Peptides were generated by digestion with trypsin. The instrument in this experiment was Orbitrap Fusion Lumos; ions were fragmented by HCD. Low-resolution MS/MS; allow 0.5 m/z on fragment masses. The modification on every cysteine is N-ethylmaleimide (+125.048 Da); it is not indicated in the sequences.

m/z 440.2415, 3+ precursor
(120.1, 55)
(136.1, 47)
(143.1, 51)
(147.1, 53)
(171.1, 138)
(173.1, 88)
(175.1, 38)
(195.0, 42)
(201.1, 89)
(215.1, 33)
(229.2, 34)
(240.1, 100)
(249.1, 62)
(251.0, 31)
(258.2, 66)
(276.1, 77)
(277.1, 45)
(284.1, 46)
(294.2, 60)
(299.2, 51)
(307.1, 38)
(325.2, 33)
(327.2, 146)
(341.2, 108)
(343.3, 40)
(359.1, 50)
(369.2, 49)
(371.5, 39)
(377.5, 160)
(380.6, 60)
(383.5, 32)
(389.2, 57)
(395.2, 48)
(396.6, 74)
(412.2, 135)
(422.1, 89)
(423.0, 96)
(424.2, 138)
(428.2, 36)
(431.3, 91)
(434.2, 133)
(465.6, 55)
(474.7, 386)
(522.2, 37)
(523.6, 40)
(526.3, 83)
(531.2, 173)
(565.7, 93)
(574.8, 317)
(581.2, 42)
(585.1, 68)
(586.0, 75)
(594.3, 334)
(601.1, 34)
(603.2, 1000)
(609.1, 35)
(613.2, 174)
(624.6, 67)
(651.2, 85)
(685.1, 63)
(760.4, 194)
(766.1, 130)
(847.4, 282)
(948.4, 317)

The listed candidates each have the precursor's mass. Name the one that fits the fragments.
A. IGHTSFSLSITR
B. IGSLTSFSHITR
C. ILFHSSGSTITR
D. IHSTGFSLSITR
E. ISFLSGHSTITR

Choice B (IGSLTSFSHITR). Ion matches (b and y): 12 for A, 21 for B, 11 for C, 11 for D and 9 for E.

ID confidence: 0.99
Labelled peaks: y11 2+ (603.2); y8 2+ (474.7); y11-H2O 2+ (594.3); y10 2+ (574.8); y8 (948.4); y7 (847.4); y6 (760.4); y9 2+ (531.2); b2 (171.1); y7 2+ (424.2); p-H2O 3+ (434.2); b3-H2O (240.1); y10-H2O 2+ (565.7); y4 (526.3); y2 (276.1); y3 (389.2); immonium F (120.1); a2 (143.1); a4 (343.3); y1 (175.1); y5 2+ (307.1)